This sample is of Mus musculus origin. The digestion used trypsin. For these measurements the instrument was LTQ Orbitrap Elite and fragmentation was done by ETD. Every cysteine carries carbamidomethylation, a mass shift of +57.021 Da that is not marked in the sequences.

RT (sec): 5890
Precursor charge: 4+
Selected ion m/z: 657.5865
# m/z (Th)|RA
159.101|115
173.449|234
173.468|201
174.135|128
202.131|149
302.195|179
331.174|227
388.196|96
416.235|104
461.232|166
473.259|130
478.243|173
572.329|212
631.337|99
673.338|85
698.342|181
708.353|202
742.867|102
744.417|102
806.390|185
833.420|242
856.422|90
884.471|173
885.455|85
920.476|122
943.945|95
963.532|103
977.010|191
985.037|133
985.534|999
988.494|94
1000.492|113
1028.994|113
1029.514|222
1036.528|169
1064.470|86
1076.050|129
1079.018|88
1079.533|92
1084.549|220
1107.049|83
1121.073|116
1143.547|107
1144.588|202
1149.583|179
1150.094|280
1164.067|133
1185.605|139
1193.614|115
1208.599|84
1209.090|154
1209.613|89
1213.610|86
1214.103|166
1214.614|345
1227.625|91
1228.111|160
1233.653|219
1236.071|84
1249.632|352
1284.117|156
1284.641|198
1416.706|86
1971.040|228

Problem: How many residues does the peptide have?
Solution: It has 24 residues.

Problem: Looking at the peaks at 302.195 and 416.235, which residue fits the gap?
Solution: The spacing of 114.040 matches asparagine (N), whose residue mass is 114.043.

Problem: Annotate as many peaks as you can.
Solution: c23^2 (1249.632); c23^3 (833.420); c20^2 (1084.549); c5 (572.329); z10 (1144.588); z13^2 (708.353); c12 (1284.641); c2 (302.195); c8 (884.471); z4 (461.232); z23^2 (1228.111); c22^2 (1185.605); z22^2 (1164.067); c4 (473.259); c1 (174.135); z19^2 (1028.994); c3 (416.235); z7 (744.417); c14^2 (742.867); z6 (631.337); z9 (988.494); c11 (1213.610); z21^2 (1107.049)

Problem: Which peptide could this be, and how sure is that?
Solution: RQNGVQPSMPTAAERDEILGAMQK, almost certain

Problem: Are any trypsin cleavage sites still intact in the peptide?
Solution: Yes, 2: after R1 and R15.

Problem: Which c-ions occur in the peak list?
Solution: c1, c2, c3, c4, c5, c8, c11, c12, c14, c20, c22 and c23.